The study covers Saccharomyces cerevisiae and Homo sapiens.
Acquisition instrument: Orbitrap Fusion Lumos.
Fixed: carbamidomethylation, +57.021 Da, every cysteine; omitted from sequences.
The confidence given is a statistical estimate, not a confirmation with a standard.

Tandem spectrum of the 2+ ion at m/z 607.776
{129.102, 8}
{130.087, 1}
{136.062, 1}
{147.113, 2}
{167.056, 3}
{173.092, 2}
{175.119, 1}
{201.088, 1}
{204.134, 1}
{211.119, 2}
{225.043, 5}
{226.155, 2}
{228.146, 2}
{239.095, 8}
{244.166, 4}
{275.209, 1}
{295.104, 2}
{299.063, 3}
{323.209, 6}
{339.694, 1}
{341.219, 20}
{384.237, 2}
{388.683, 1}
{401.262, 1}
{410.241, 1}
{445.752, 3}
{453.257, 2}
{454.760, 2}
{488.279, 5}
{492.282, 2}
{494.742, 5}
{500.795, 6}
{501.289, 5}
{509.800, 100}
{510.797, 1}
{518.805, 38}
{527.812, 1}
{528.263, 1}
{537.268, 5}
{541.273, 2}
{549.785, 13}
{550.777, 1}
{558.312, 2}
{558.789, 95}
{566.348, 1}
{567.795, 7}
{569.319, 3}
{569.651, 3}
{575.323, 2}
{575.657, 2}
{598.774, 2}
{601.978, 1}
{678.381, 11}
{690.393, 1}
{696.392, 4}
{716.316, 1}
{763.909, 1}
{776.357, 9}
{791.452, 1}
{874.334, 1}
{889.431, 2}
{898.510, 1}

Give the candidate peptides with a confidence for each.
ARGVS[+79.9663]RS[+79.9663]PPK
Estimated confidence: 99%

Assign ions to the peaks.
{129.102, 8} y1-H2O+
{130.087, 1} y1-NH3+
{136.062, 1} n/a
{147.113, 2} y1+
{167.056, 3} n/a
{173.092, 2} n/a
{175.119, 1} n/a
{201.088, 1} n/a
{204.134, 1} n/a
{211.119, 2} b2-NH3+
{225.043, 5} n/a
{226.155, 2} y2-H2O+
{228.146, 2} b2+
{239.095, 8} n/a
{244.166, 4} y2+
{275.209, 1} n/a
{295.104, 2} n/a
{299.063, 3} n/a
{323.209, 6} y3-H2O+
{339.694, 1} n/a
{341.219, 20} y3+
{384.237, 2} b4+
{388.683, 1} b7-H3PO4++
{401.262, 1} n/a
{410.241, 1} y4-H3PO4+
{445.752, 3} n/a
{453.257, 2} b5-H3PO4+
{454.760, 2} n/a
{488.279, 5} n/a
{492.282, 2} n/a
{494.742, 5} n/a
{500.795, 6} n/a
{501.289, 5} n/a
{509.800, 100} n/a
{510.797, 1} n/a
{518.805, 38} n/a
{527.812, 1} n/a
{528.263, 1} n/a
{537.268, 5} n/a
{541.273, 2} n/a
{549.785, 13} n/a
{550.777, 1} n/a
{558.312, 2} n/a
{558.789, 95} parent-H3PO4++
{566.348, 1} y5-H3PO4+
{567.795, 7} n/a
{569.319, 3} n/a
{569.651, 3} n/a
{575.323, 2} n/a
{575.657, 2} n/a
{598.774, 2} parent-H2O++
{601.978, 1} n/a
{678.381, 11} n/a
{690.393, 1} n/a
{696.392, 4} n/a
{716.316, 1} n/a
{763.909, 1} n/a
{776.357, 9} b7-H3PO4+
{791.452, 1} n/a
{874.334, 1} b7+
{889.431, 2} y8-H3PO4+
{898.510, 1} n/a